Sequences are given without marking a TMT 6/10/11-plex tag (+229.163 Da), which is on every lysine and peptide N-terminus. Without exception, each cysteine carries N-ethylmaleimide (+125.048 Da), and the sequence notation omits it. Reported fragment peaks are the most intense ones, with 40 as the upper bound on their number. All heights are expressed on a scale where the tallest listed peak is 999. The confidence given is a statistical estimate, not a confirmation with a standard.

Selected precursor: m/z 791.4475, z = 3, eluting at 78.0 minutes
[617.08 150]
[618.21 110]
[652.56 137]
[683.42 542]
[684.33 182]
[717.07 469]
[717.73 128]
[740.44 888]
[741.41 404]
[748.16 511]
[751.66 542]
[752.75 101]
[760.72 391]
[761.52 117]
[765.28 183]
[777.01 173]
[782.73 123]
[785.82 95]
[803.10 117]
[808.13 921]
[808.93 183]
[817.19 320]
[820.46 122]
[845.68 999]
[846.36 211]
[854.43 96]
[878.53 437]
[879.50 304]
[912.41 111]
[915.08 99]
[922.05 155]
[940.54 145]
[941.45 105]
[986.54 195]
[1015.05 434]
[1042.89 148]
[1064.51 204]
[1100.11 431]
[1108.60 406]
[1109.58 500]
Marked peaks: y6 at 683.42 | y7 at 740.44 | y9 at 940.54 | y15^2 at 748.16 | b5 at 765.28 | b6 at 878.53 | b10^2 at 617.08 | b11^2 at 652.56 | b12^2 at 717.07 | b13^2 at 760.72 | b14^2 at 817.19 | b15^2 at 845.68 | b19^2 at 1064.51 | prec-H2O^3 at 785.82 | y6 iso1 at 684.33 | y7 iso1 at 741.41 | b6 iso1 at 879.50 | y9 iso1 at 941.45
First choice: GIHVEIPGAQ[Deamidated]AESLGPLQVAR
Chance of being right: 0.90
Mods: deamidation on Q10
Elemental formula: C102[13C]4H175N28[15N]O32
Monoisotopic mass: 2371.3062 Da
Precursor mass error: +6.1 ppm
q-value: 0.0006
Order taken from the database: G1-E5, P7-Q10, P16-V19, A20-R21

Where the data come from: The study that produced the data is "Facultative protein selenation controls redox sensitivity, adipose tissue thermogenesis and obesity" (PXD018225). Origin (species): Mus musculus. Enzyme used for proteolysis: trypsin. Precursors were fragmented using CID; instrument: LTQ Orbitrap Velos. Fragment m/z values are accurate only to about 0.5.